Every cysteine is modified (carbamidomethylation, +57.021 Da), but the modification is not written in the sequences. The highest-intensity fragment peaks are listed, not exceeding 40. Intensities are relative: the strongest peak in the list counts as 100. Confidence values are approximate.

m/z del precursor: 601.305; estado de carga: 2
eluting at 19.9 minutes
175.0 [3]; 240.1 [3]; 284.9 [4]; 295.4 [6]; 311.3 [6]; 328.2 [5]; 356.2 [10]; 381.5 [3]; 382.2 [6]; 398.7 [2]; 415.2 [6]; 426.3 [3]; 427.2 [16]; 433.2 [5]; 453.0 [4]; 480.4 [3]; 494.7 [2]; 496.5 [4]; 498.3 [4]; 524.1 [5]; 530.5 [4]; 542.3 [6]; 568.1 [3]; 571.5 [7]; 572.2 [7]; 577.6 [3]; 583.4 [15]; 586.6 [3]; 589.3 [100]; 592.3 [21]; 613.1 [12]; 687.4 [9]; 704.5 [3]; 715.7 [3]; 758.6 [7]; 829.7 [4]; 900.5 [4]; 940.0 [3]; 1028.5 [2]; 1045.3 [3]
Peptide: AAAAAAADGSGGRR, 0.99
Modifications: none
Chemical formula: C46H80N20O18
Theoretical neutral mass: 1200.5959 Da
Share of listed intensity explained: 58%
Precursor neutral mass: 1200.595 Da
Specificity: one end was not made by the enzyme
Peaks accounted for: y1 = 175.0 | a5 = 328.2 | b5 = 356.2 | b6 = 427.2 | y11^2 = 494.7 | b7 = 498.3 | y12^2 = 530.5 | y6 = 589.3 | parent-H2O^2 = 592.3 | b8 = 613.1 | y7-NH3 = 687.4

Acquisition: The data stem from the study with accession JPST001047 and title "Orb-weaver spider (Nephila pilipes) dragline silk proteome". Sample organism: Nephila pilipes. Proteins were digested with trypsin. Spectrometer: LTQ Orbitrap. MS2 resolution: low (0.5 m/z tolerance).